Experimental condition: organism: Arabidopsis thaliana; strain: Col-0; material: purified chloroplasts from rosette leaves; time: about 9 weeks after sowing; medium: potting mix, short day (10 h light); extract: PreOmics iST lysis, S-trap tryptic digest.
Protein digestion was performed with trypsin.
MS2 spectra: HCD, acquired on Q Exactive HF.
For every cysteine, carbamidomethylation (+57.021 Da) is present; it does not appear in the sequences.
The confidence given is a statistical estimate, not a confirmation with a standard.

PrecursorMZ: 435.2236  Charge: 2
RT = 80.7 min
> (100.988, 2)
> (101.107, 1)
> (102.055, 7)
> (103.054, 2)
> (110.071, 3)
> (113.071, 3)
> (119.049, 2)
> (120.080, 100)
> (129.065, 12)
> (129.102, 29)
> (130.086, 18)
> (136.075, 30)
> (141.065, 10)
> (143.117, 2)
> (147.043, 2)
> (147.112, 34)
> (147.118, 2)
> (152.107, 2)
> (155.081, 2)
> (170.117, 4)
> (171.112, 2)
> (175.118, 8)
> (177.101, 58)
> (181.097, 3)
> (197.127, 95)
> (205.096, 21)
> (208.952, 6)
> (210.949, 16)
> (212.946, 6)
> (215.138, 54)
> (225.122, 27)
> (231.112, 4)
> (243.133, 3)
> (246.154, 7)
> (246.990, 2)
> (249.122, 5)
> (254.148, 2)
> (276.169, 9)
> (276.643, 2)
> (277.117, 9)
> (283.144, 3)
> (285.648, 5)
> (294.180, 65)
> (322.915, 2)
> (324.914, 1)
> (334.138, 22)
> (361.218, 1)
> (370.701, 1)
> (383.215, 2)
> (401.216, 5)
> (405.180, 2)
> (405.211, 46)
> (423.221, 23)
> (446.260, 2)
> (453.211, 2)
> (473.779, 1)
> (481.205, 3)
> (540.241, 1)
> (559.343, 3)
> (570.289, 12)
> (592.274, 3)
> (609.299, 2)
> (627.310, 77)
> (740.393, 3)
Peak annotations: 147.112 -> y1 +K, 294.180 -> y2 +F, 423.221 -> y3 +E, 570.289 -> y4 +F, 285.648 -> y4^2+, 627.310 -> y5 +G, 740.393 -> y6 +L, 370.701 -> y6^2+, 243.133 -> b2 +EL, 129.102 -> y1-18, 130.086 -> y1-17, 276.169 -> y2-18, 405.211 -> y3-18, 276.643 -> y4-18^2+, 609.299 -> y5-18, 225.122 -> b2-18, 102.055 -> a1, 215.138 -> a2, 143.117 -> internal LG-28, 171.112 -> internal LG, 177.101 -> internal GF-28, 205.096 -> internal GF, 249.122 -> internal FE-28, 277.117 -> internal FE, 334.138 -> internal GFE, 481.205 -> internal GFEF, 101.107 -> Imm-K, 120.080 -> Imm-F
First choice: ELGFEFK
Confidence: very high
Modifications: none | Calculated mass: 868.4331 Da | Explained intensity: 72% | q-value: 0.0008 | Measured neutral mass: 868.433 Da